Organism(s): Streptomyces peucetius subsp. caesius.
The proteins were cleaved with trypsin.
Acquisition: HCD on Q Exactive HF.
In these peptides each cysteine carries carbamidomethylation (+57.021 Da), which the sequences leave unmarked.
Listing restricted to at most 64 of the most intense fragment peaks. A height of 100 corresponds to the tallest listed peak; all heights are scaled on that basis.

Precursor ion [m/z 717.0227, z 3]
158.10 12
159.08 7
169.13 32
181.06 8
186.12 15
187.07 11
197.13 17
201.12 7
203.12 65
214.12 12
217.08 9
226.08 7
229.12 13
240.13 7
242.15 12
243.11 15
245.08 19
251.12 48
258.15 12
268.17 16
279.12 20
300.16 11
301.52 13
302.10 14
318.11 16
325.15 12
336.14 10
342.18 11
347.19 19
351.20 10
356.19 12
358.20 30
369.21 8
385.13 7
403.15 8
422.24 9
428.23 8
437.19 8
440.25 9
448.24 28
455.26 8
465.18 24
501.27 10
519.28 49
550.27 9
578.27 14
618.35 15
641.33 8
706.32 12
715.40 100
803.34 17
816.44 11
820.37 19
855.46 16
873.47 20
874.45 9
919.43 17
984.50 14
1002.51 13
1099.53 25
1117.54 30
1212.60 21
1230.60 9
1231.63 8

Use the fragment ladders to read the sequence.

The neutral mass is 2148.046 Da for the 3+ precursor at m/z 717.0227.

The y-ion series, read from the C-terminus, with a start of 19.018 (water plus a proton):
y 347.19: +328.17 = unidentified residues
y 448.24: +101.05 = T
y 519.28: +71.04 = A
y 618.35: +99.07 = V
y 715.40: +97.05 = P
y 816.44: +101.04 = T
y 873.47: +57.03 = G
y 1002.51: +129.04 = E
y 1117.54: +115.03 = D
Last y ion to whole peptide (MH+): 1031.51 = unidentified residues

b series, N-terminal end first, starting from the mass of a proton (1.007):
b2 279.12: +278.11 = a gap consistent with F + M
b3 336.14: +57.02 = G
b4 465.18: +129.04 = E
b5 578.27: +113.09 = L/I
b6 706.32: +128.05 = Q
b7 820.37: +114.05 = N
b8 919.43: +99.06 = V

The complement of y 1117.54 lies 113.09 from b 919.43: L/I

Together the steps give [278.11 Da]GELQNVLDEGTPVAT[328.17 Da], with each open stretch written as its mass. Leu and Ile weigh the same, so both are written L.

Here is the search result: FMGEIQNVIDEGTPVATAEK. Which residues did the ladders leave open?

278.11: FM, 278.109 by calculation
328.17: AEK, 328.175 by calculation
Total: 2148.041 Da calculated, 2148.046 Da from the precursor.

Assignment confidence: almost certain, 99%
Marked peaks:
* 715.40 = y7
* 519.28 = y5
* 251.12 = a2
* 169.13 = internal PV-CO
* 358.20 = y7^2
* 1117.54 = y11
* 448.24 = y4
* 1099.53 = y11-H2O
* 465.18 = b4
* 1212.60 = y12-H2O
* 873.47 = y9
* 279.12 = b2
* 347.19 = y3
* 245.08 = internal DE
* 820.37 = b7
* 919.43 = b8
* 803.34 = b7-NH3
* 197.13 = internal PV
* 268.17 = internal PVA
* 855.46 = y9-H2O
* 318.11 = internal MGE
* 243.11 = internal QN
* 186.12 = internal NV-CO
* 618.35 = y6
* 578.27 = b5
* 984.50 = y10-H2O
* 302.10 = internal DEG
* 229.12 = internal ID
* 1002.51 = y10
* 214.12 = internal NV
* 242.15 = internal IQ
* 258.15 = y2-H2O
* 706.32 = b6
* 356.19 = internal IQN
* 300.16 = internal GEI
* 187.07 = internal GE
* 342.18 = internal QNV
* 816.44 = y8
* 336.14 = b3
* 501.27 = y5-H2O
* 217.08 = internal DE-CO
* 550.27 = y11-H2O^2
* 403.15 = internal DEGT
* 437.19 = a4
* 428.23 = y9-H2O^2
* 369.21 = internal TPVA
* 455.26 = internal IQNV
* 201.12 = internal ID-CO
* 159.08 = internal GT